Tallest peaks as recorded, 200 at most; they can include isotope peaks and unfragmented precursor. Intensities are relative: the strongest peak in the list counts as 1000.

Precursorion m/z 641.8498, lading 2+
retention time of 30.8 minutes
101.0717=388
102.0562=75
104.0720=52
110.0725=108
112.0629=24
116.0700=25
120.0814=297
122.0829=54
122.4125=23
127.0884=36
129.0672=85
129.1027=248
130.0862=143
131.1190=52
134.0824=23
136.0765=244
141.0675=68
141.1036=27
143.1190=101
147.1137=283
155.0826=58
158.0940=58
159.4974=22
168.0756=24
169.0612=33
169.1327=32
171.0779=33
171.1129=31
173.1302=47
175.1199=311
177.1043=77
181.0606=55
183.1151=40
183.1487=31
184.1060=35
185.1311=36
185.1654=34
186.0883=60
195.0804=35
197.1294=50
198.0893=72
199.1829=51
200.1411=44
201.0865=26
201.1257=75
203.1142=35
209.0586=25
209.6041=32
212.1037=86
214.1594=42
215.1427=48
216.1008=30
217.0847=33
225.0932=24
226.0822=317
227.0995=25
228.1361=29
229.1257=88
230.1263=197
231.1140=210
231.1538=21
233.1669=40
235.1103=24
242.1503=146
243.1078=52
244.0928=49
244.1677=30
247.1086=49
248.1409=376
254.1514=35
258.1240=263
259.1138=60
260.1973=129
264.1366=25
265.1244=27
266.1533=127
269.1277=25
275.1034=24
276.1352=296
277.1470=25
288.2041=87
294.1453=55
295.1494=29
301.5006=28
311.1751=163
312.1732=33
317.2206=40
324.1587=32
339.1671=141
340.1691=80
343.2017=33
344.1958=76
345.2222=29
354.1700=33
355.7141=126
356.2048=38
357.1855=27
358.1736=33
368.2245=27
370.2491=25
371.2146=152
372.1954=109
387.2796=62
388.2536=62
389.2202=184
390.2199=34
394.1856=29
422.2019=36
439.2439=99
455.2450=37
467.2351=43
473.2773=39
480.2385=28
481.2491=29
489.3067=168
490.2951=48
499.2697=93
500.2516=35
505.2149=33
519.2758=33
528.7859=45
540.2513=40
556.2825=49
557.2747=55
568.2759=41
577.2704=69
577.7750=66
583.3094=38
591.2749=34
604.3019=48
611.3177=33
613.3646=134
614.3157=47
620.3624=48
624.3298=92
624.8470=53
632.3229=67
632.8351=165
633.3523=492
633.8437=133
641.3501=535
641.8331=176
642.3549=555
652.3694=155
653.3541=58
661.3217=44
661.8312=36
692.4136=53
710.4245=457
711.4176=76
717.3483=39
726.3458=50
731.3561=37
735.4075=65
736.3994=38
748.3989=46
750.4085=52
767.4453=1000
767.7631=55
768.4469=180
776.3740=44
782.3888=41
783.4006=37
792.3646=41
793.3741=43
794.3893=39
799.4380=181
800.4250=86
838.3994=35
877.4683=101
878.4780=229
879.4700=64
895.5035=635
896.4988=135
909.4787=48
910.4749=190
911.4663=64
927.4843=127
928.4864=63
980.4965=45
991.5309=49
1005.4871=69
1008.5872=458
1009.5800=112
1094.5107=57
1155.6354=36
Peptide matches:
- [+57.0215]-QGIQFYTQLK (fair, 75%)
Fragment ions: 101.07 [Q immonium] | 120.08 [F immonium] | 129.10 [y1-H2O] | 130.09 [y1-NH3] | 136.08 [Y immonium] | 147.11 [y1] | 158.09 [a1] | 186.09 [b1] | 226.08 [b2-NH3] | 243.11 [b2] | 260.20 [y2] | 339.17 [b3-NH3] | 343.20 [internal-TQL] | 370.25 [y3-H2O] | 388.25 [y3] | 389.22 [internal-IQF] | 390.22 [internal-IQF iso1] | 455.25 [y7-H2O²⁺] | 489.31 [y4] | 540.25 [internal-QFYT] | 632.84 [parent-H2O²⁺] | 652.37 [y5] | 776.37 [b6-H2O] | 794.39 [b6] | 799.44 [y6] | 909.48 [y7-H2O] | 910.47 [y7-NH3] | 927.48 [y7] | 928.49 [y7 iso1] | 1005.49 [b8-H2O]

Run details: Sampled organism(s): Homo sapiens. FFPE sections deparaffinized (xylene, ethanol series), lysed/reduced/alkylated at 99°C, trypsin digested, C18 desalted; EASY-nLC 1200 C18 75 min gradient on Q Exactive HF-X, DDA, HCD. Experimental condition: material: kidney biopsy, formalin-fixed paraffin-embedded; clinical group: focal segmental glomerulosclerosis (children). Protease for the digest: trypsin. Precursor fragmentation: HCD.